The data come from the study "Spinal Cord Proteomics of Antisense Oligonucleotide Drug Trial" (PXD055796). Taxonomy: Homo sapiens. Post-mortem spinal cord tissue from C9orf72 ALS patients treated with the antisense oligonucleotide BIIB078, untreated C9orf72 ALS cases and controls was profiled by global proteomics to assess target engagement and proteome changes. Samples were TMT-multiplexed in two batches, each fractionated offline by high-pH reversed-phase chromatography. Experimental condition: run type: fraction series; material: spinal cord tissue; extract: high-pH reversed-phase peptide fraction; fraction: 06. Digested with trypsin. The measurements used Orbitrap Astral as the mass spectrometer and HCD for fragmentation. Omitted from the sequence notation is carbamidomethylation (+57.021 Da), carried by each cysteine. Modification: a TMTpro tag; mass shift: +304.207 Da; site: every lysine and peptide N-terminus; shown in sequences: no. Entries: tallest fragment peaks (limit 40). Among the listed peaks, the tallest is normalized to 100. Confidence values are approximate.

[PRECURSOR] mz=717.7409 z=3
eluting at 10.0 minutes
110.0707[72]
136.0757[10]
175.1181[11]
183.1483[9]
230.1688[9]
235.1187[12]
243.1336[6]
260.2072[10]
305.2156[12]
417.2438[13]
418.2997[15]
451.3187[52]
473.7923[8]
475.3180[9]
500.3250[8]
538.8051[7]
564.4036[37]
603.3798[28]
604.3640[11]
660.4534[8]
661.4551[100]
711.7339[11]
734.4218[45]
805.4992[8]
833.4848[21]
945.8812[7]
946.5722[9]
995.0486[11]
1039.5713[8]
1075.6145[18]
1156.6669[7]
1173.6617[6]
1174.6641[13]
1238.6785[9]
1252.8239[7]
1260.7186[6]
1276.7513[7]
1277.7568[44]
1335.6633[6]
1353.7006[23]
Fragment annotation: 451.32 y1, 564.40 y2, 661.46 y3, 538.81 y6++, 418.30 b1, 475.32 b2, 603.38 b3, 734.42 b4, 833.48 b5, 946.57 b6, 1075.61 b7, 1238.68 b8, 1353.70 b9, 711.73 p-H2O+++, 235.12 int(HP), 243.13 int(LE), 110.07 immonium H, 136.08 immonium Y, 305.22 cleaved tag
Top candidate: LGQMVLEYDHPLK (confidence 0.99)
Modifications: only the fixed ones | Error: -2.1 ppm | Backbone bonds with an ion: 12 of 12 | Organism: Homo sapiens | Measured neutral mass: 2150.201 Da | Residues whose order the peaks leave open: none